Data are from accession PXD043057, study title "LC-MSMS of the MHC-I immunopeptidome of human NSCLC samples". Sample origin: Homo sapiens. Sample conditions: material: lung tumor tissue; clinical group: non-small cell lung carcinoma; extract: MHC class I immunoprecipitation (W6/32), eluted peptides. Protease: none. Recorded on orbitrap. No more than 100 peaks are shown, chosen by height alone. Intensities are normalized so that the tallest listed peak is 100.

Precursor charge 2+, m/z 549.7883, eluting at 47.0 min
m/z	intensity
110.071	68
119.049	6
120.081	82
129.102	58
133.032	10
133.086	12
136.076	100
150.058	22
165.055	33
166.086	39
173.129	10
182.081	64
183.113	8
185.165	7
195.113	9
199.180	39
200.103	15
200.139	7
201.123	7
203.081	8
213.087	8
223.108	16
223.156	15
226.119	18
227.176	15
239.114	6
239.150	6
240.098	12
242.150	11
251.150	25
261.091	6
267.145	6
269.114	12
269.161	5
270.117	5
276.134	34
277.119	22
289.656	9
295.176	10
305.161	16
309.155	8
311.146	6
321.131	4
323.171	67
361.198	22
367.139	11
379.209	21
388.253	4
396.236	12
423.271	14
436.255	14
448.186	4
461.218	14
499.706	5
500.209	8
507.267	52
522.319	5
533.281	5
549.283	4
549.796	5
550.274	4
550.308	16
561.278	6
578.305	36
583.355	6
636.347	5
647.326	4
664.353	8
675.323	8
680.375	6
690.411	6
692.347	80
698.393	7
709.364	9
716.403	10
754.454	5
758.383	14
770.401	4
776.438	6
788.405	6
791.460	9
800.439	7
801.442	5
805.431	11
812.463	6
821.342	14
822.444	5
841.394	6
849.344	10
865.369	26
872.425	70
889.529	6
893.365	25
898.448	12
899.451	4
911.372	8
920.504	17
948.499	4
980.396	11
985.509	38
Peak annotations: 110.071 imm(H), 120.081 imm(F), 166.086 y1, 223.156 a2, 251.150 b2, 276.134 y2-H2O, 277.119 y2-NH3, 289.656 b5^2+, 361.198 b3-H2O, 379.209 b3, 507.267 b4, 550.308 a5, 561.278 b5-NH3, 578.305 b5, 664.353 a6, 675.323 b6-NH3, 692.347 b6, 788.405 b7-NH3, 805.431 b7
Best hit: HLQQANIQF - 99%
Theoretical neutral mass: 1097.5618 Da; Cleavages seen: 7 of 8; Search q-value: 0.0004; Source protein: Cytoplasmic dynein 1 heavy chain 1 (DYNC1H1, Q14204); Residues: 3535-3543; Organism: Homo sapiens; Observed mass: 1097.562 Da